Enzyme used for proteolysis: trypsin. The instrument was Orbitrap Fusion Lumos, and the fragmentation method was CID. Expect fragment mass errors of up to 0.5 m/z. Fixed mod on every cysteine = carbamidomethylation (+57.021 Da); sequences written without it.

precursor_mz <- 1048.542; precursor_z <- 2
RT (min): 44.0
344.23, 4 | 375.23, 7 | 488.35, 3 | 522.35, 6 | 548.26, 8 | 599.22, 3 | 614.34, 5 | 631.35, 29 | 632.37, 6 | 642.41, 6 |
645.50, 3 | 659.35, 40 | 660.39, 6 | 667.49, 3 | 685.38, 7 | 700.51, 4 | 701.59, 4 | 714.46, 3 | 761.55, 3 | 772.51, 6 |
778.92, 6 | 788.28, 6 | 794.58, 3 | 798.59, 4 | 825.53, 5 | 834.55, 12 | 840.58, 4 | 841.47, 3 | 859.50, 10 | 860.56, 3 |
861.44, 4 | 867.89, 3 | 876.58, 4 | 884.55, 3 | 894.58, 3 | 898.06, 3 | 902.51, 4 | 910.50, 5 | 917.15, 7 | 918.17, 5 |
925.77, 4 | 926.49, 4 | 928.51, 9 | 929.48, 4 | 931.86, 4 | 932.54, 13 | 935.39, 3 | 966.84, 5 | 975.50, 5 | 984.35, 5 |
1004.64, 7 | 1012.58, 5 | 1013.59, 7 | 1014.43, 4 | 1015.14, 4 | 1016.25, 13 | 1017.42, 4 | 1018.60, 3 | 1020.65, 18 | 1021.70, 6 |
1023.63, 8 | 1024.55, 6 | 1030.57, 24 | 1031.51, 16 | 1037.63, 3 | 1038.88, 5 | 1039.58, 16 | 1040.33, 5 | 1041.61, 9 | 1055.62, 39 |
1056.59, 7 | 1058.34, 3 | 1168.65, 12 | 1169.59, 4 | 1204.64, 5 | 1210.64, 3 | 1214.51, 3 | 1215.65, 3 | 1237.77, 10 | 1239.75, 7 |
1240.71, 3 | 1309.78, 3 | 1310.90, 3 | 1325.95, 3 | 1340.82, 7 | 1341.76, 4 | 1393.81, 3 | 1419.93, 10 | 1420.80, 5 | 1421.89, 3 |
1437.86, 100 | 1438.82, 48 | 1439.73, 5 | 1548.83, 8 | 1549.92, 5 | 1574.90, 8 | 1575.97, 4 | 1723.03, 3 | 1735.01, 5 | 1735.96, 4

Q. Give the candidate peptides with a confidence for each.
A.
  FVQFHPTALPVSSHWQSK, 99%

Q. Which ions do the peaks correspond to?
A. {"1437.86": "y13", "1438.82": "y13 isotope", "659.35": "b5", "1055.62": "y9", "631.35": "a5", "1039.58": "prec-H2O++", "1168.65": "y10", "859.50": "y7", "1237.77": "b11", "928.51": "b8", "1041.61": "b9", "548.26": "y4", "1574.90": "y14", "1548.83": "b14", "1023.63": "b9-H2O", "685.38": "y5", "1013.59": "a9", "375.23": "b3", "1056.59": "y9 isotope", "1239.75": "y11", "1340.82": "y12", "772.51": "y6", "522.35": "b4", "660.39": "b5 isotope", "642.41": "b5-NH3", "1735.01": "b15", "1549.92": "b14 isotope", "910.50": "b8-H2O", "344.23": "y3-H2O", "861.44": "y15++", "1575.97": "y14 isotope", "840.58": "b7-NH3", "1735.96": "b15 isotope", "1169.59": "y10 isotope", "1341.76": "y12 isotope", "929.48": "b8 isotope", "1037.63": "y9-H2O", "860.56": "y7 isotope", "1240.71": "y11 isotope", "1393.81": "b13-H2O"}

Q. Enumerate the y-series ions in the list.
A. y4, y5, y6, y7, y9, y10, y11, y12, y13, y14 and y15.

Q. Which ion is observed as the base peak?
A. At m/z 1437.86 the ion is y13, which denotes the last 13 residues (PTALPVSSHWQSK), charge 1+.

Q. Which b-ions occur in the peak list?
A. b3, b4, b5, b8, b9, b11, b14 and b15.

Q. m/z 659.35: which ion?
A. Peak m/z 659.35 -> b5: the first 5 residues (FVQFH), charge 1+.